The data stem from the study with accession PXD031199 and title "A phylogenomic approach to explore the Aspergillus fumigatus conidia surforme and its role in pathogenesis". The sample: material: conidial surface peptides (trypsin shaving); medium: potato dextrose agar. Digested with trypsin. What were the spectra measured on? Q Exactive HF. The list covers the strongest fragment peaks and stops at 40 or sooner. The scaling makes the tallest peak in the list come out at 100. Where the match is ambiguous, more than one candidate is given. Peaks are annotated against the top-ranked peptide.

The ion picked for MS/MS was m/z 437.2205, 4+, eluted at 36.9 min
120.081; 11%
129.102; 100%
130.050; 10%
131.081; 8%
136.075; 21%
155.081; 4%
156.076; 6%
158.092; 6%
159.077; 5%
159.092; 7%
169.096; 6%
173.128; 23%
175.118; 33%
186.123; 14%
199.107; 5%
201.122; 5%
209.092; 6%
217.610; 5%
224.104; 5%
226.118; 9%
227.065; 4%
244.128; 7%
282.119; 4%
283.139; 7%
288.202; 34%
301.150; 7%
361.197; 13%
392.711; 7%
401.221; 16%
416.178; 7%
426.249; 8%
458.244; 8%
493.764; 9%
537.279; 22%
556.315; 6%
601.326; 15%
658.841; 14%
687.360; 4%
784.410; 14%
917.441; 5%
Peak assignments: {"130.050": "b1", "131.081": "internal SA-CO", "158.092": "y1-NH3", "159.077": "internal SA", "175.118": "y1", "186.123": "internal GK", "227.065": "b2-H2O", "244.128": "internal KD", "283.139": "internal ANP", "288.202": "y2", "301.150": "internal DGK", "392.711": "y6-NH3^2", "401.221": "y6^2", "416.178": "internal DGKD", "458.244": "y7^2", "493.764": "y8^2", "537.279": "y9^2", "556.315": "y4-NH3", "601.326": "y10^2", "658.841": "y11^2", "687.360": "y5-NH3", "784.410": "y6-NH3"}
First choice: (ac)-SDGKDKSANPMRELR
How sure: almost certain, 98%
PTMs: acetylation on the N-terminus | Formula: C70H120N24O26S | Calculated monoisotopic mass: 1744.8526 Da | Share of listed intensity explained: 52% | Backbone bonds with an ion: 9 of 14 | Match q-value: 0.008 | Residues whose order the peaks leave open: D2-K4, P10-E13